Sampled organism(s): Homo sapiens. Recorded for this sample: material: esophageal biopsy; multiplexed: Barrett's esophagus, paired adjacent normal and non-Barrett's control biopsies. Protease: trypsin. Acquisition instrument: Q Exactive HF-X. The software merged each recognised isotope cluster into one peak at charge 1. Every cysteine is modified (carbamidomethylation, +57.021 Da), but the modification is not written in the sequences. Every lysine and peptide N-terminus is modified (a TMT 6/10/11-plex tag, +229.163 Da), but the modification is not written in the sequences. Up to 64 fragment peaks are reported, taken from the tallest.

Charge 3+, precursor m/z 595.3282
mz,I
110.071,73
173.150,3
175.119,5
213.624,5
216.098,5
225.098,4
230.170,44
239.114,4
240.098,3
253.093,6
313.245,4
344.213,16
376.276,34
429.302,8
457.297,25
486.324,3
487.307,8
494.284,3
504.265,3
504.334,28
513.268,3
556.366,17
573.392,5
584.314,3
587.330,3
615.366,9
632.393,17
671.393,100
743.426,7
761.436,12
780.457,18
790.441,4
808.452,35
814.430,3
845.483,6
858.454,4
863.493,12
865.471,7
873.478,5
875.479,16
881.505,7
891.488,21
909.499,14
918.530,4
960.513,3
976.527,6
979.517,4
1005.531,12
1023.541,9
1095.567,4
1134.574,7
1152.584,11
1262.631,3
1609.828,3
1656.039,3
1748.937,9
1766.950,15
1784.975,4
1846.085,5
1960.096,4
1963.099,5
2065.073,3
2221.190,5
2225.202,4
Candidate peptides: {"NIVDHTNEQQK": "99%"}
PTMs: only the fixed ones | Theoretical neutral mass: 1782.9630 Da | Precursor mass error: -0.1 ppm | Matched intensity: 81% | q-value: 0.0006 | From protein: Kinesin-like protein KIF3B (KIF3B, O15066) | Taxon: Homo sapiens | Precursor neutral mass: 1782.963 Da | Residues whose order the peaks leave open: none
Fragment assignments: y1 at 376.276, y2 at 504.334, y3 at 632.393, y4 at 761.436, y5 at 875.479, y6 at 976.527, b1 at 344.213, b2 at 457.297, b3 at 556.366, b4 at 671.393, b5 at 808.452, b6 at 909.499, b7 at 1023.541, b8 at 1152.584, y2-H2O at 486.324, y2-NH3 at 487.307, y3-NH3 at 615.366, y4-H2O at 743.426, y5-NH3 at 858.454, y7-H2O at 1095.567, b5-H2O at 790.441, b6-H2O at 891.488, b7-H2O at 1005.531, b8-H2O at 1134.574, b9-H2O at 1262.631, a2 at 429.302, a5 at 780.457, a6 at 881.505, int TN at 216.098, int DH-CO at 225.098, int HT at 239.114, int DH at 253.093, imm H at 110.071, cleaved tag at 230.170